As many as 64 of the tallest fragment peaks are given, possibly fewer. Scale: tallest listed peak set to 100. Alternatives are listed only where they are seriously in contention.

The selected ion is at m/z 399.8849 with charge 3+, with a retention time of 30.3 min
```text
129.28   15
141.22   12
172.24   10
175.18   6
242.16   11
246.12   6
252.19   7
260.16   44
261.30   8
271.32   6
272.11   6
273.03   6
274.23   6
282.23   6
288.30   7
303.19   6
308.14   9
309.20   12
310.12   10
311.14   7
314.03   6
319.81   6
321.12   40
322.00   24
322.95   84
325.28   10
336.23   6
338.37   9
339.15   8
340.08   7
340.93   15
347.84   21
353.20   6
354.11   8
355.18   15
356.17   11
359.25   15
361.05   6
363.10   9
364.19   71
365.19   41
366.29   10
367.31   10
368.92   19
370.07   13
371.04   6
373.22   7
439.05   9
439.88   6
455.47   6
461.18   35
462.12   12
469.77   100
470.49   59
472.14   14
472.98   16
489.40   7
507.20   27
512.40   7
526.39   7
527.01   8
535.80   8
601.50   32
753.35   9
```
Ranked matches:
1. (+57.02)-KSWLHNDLK 0.70
2. K(+57.02)SWLHNDLK 0.10
3. other 0.20
Precursor neutral mass: 1196.633 Da
Peak labels, taking the likeliest candidate: 469.77 = b7++; 260.16 = y2; 507.20 = y8++; 355.18 = b5++; 242.16 = y2-H2O; 338.37 = y8+++; 526.39 = b8++; 489.40 = y4; 273.03 = b2

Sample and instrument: The sample originates from Mus musculus. Recorded for this sample: material: heart ventricle lysate; treatment: no antibody (beads only). The proteins were cleaved with trypsin. Fragmentation by CID; spectra measured on LTQ Orbitrap Discovery. Low-resolution MS/MS; allow 0.5 m/z on fragment masses.